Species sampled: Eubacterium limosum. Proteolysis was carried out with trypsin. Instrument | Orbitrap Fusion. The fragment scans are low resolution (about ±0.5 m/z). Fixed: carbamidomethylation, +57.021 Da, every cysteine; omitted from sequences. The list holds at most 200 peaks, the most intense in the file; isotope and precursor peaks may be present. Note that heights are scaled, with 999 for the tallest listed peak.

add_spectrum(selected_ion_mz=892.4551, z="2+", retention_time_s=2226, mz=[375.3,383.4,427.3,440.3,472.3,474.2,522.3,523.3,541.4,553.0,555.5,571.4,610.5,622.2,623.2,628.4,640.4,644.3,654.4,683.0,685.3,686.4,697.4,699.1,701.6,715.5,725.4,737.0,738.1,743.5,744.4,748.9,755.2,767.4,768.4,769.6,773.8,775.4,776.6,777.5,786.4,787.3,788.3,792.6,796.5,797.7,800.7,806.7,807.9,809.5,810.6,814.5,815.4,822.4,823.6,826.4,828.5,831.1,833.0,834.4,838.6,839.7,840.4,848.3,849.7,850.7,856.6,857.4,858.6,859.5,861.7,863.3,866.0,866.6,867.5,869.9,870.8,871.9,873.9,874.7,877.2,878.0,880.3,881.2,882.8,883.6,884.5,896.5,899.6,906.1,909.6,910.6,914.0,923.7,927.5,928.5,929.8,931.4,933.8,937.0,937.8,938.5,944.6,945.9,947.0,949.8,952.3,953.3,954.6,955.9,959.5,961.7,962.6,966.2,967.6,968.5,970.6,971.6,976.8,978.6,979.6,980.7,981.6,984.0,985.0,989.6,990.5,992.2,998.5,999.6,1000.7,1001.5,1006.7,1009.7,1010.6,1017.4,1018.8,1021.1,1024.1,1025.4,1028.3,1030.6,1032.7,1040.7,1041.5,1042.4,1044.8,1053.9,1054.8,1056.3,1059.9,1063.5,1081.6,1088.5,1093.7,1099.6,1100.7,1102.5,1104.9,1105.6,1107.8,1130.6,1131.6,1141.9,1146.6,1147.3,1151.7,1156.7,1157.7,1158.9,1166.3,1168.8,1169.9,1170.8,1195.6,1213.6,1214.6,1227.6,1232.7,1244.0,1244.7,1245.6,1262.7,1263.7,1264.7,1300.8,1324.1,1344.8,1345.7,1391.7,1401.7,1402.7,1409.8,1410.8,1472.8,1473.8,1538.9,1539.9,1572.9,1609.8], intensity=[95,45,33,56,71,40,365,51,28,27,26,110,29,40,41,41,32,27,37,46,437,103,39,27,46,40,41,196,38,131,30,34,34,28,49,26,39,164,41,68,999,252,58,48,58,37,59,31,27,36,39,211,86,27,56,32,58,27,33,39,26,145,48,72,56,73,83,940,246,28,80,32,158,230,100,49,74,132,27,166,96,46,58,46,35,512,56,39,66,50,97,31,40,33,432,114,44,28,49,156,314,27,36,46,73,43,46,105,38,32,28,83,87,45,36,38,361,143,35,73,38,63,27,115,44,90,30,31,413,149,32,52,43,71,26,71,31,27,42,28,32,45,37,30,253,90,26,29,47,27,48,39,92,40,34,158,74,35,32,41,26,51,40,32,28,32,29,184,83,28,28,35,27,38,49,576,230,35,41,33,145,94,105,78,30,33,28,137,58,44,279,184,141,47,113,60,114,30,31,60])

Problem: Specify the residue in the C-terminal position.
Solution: Arginine, written R.

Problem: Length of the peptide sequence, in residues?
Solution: 17 amino acid residues.

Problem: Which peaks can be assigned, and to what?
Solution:
ion	m/z
y3	375.3
y4	522.3
y5	685.3
y6	786.4
y7	857.4
y8	970.6
y9	1041.5
y10	1156.7
y11	1213.6
y12	1344.8
y13	1401.7
y14	1472.8
y14(2+)	737.0
b4	383.4
b5	440.3
b6	571.4
b7	628.4
b8	743.5
b9	814.5
b10	927.5
b11	998.5
b12	1099.6
b13	1262.7
b14	1409.8
b15	1538.9
b16	1609.8
y6-H2O	768.4
y11-H2O	1195.6
b7-H2O	610.5
b8-H2O	725.4
b9-H2O	796.5
b10-H2O	909.6
b12-H2O	1081.6
b13-H2O	1244.7
b14-H2O	1391.7
parent-H2O(2+)	883.6
y4+i	523.3
y5+i	686.4
b8+i	744.4
y6-H2O+i	769.6
y6+i	787.3
b9-H2O+i	797.7
b9+i	815.4
y7+i	858.6
b10-H2O+i	910.6
b10+i	928.5
y8+i	971.6
b11+i	999.6
y9+i	1042.4
b12+i	1100.7
y10+i	1157.7
y11+i	1214.6
b13-H2O+i	1245.6
b13+i	1263.7
y12+i	1345.7
y13+i	1402.7
b14+i	1410.8
y14+i	1473.8
b15+i	1539.9

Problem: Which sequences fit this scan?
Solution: LVVAGMGDALATYFEAR
Chance of being right: 99%

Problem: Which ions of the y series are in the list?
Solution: y3, y4, y5, y6, y7, y8, y9, y10, y11, y12, y13 and y14.

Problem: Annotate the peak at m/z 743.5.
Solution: m/z 743.5 corresponds to b8, i.e. the first 8 residues (LVVAGMGD), charge 1+.